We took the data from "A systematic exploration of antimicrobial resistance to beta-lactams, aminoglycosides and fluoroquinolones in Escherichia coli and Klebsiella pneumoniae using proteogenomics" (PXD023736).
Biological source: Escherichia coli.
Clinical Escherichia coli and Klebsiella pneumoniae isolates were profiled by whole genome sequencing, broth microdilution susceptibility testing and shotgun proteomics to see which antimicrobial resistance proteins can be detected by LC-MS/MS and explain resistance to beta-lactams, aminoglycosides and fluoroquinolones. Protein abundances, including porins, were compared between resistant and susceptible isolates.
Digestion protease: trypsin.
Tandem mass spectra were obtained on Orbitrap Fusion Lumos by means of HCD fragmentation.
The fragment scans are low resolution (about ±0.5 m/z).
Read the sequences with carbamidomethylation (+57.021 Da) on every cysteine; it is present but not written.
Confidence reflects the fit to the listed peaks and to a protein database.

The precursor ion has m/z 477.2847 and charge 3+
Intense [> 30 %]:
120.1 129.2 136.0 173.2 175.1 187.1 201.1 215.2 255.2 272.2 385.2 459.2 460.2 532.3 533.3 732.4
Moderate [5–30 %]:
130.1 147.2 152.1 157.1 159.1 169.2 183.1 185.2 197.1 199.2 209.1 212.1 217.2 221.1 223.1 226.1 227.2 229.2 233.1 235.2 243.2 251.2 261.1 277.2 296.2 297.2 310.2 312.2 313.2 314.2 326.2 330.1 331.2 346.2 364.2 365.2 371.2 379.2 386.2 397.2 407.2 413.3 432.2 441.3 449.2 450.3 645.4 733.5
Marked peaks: 532.3 (y4), 120.1 (Imm-F), 272.2 (y2), 385.2 (y3), 173.2 (a2), 201.1 (b2), 175.1 (y1), 533.3 (y4 M+1), 732.4 (y6), 296.2 (b3-H2O), 183.1 (b2-H2O), 314.2 (b3 or b6++), 645.4 (y5), 733.5 (y6 M+1), 157.1 (y1-H2O), 386.2 (y3 M+1)
Call: VTILEAASLFLPR - 99%
Modifications: none; Formula: C67H112N16O18; Intensity explained: 38%; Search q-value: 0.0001; Protein: Probable pyridine nucleotide-disulfide oxidoreductase RclA (rclA, P77212); Taxon: Escherichia coli